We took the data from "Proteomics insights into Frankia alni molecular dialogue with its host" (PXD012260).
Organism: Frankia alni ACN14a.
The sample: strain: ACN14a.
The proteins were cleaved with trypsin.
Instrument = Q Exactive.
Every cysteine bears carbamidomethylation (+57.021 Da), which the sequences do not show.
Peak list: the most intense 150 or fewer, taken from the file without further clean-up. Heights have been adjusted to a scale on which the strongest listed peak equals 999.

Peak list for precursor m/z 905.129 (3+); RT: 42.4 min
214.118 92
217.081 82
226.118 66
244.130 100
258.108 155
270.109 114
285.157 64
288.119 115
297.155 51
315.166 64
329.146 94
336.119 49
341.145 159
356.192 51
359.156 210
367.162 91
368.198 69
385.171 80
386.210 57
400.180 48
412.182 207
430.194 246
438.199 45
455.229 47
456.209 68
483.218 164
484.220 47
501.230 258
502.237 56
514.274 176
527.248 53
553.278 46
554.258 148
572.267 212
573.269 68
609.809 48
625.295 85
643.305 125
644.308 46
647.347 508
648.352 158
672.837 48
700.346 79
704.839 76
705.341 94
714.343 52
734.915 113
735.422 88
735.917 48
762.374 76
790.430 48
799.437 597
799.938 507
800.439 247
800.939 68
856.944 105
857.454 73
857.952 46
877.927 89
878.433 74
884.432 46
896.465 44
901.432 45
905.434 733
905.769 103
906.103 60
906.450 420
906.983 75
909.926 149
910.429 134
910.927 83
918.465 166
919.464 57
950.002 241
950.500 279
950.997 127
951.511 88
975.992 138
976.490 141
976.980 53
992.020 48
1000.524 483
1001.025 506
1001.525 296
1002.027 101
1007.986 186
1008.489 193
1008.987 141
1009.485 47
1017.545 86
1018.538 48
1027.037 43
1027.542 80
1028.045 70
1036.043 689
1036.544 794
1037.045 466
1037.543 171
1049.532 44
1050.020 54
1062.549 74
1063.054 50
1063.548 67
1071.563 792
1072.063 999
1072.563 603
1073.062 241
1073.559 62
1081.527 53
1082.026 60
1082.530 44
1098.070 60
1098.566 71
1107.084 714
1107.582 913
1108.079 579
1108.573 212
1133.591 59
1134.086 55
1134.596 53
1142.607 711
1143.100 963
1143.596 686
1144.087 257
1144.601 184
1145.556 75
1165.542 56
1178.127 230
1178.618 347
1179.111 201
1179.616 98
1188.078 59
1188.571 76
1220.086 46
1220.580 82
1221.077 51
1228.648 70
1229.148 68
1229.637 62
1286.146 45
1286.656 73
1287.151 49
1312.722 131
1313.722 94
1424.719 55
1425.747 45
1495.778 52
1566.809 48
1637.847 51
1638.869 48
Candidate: AADTAAAAATSVDERPVVVGVDGSAGSLR - 99%
Calculated mass: 2712.3678 Da
Intensity explained: 73%
Bonds covered: 16 of 28
Source protein: Stress-inducible protein putative adenine nucleotide-binding domain (FRAAL4243, Q0RHY8)
Location: 148-176
Taxon: Frankia alni
Termini: one end was not made by the enzyme
Peak annotations: 214.118 -> int. AAA, 217.081 -> int. DT, 226.118 -> int. TAA-H2O, 244.130 -> int. TAA, 258.108 -> b3, 270.109 -> int. ADT-H2O, 285.157 -> int. AAAA, 288.119 -> int. ADT, 315.166 -> int. TAAA, 329.146 -> int. GVDG, 341.145 -> b4-H2O, 359.156 -> b4, 412.182 -> b5-H2O, 430.194 -> b5, 483.218 -> b6-H2O, 484.220 -> b6-H2O 13C, 501.230 -> b6, 502.237 -> b6 13C, 554.258 -> b7-H2O, 572.267 -> b7, 573.269 -> b7 13C, 625.295 -> b8-H2O, 643.305 -> b8, 644.308 -> b8 13C, 647.347 -> y7, 648.352 -> y7 13C, 714.343 -> b9, 734.915 -> y15^2, 735.422 -> y15^2 13C, 735.917 -> y15^2 13C2, 762.374 -> y8, 790.430 -> y16-H2O^2, 799.437 -> y16^2, 799.938 -> y16^2 13C, 800.439 -> y16^2 13C2, 800.939 -> y16^2 13C3, 856.944 -> y17^2, 901.432 -> y10-NH3, 918.465 -> y10, 919.464 -> y10 13C, 950.002 -> y19^2, 950.500 -> y19^2 13C, 950.997 -> y19^2 13C2, 992.020 -> y20-NH3^2, 1000.524 -> y20^2, 1001.025 -> y20^2 13C, 1001.525 -> y20^2 13C2, 1002.027 -> y20^2 13C3, 1027.037 -> y21-H2O^2, 1027.542 -> y21-H2O^2 13C, 1028.045 -> y21-H2O^2 13C2, 1036.043 -> y21^2, 1036.544 -> y21^2 13C, 1037.045 -> y21^2 13C2, 1037.543 -> y21^2 13C3, 1071.563 -> y22^2, 1072.063 -> y22^2 13C, 1072.563 -> y22^2 13C2, 1073.062 -> y22^2 13C3, 1098.070 -> y23-H2O^2, 1098.566 -> y23-H2O^2 13C, 1107.084 -> y23^2, 1107.582 -> y23^2 13C, 1108.079 -> y23^2 13C2, 1108.573 -> y23^2 13C3, 1133.591 -> y24-H2O^2, 1134.086 -> y24-H2O^2 13C, 1134.596 -> y24-H2O^2 13C2, 1142.607 -> y24^2, 1143.100 -> y24^2 13C, 1143.596 -> y24^2 13C2, 1178.127 -> y25^2, 1228.648 -> y26^2, 1229.148 -> y26^2 13C, 1286.146 -> y27^2, 1286.656 -> y27^2 13C, 1287.151 -> y27^2 13C2, 1312.722 -> y14, 1313.722 -> y14 13C